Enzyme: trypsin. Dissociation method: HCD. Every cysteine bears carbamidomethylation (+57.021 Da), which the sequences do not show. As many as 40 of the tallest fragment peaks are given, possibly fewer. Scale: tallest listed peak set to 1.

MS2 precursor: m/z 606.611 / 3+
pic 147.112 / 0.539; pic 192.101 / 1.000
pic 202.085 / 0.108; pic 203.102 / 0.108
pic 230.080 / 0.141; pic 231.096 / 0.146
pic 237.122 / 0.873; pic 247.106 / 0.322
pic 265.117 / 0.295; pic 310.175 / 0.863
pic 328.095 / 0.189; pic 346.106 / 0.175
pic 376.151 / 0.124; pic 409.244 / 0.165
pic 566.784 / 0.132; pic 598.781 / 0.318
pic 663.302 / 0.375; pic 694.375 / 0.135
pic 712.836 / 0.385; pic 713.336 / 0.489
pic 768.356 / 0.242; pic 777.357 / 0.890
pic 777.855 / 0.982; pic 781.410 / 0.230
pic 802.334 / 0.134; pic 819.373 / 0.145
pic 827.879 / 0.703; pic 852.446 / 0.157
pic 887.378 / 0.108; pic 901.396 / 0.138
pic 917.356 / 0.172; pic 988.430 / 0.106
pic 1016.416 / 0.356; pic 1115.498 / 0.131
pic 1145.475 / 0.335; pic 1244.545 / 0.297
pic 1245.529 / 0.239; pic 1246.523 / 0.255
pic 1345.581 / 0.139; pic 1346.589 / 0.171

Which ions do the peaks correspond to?
147.112 -> y1, 203.102 -> internal TE-CO, 231.096 -> internal TE, 237.122 -> a2, 247.106 -> b2-H2O, 265.117 -> b2, 310.175 -> y2, 376.151 -> b3-H2O, 409.244 -> y3, 663.302 -> y11^2+, 712.836 -> y12^2+, 713.336 -> y12^2+ isotope, 768.356 -> y13-H2O^2+, 777.357 -> y13^2+, 777.855 -> y13^2+ isotope, 819.373 -> y14-NH3^2+, 827.879 -> y14^2+

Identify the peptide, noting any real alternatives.
YTEVDGNRDTEEVYK
Conf.: 99%

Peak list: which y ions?
y1, y2, y3, y11, y12, y13 and y14.

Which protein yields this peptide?
Adenylate kinase (adk, P61115, Bdellovibrio bacteriovorus), residues 190 to 204.

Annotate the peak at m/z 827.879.
m/z 827.879 is due to y14^2+, that is, the last 14 residues (TEVDGNRDTEEVYK), charge 2+.

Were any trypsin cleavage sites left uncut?
Cleavage did not occur after R8; the total is 1.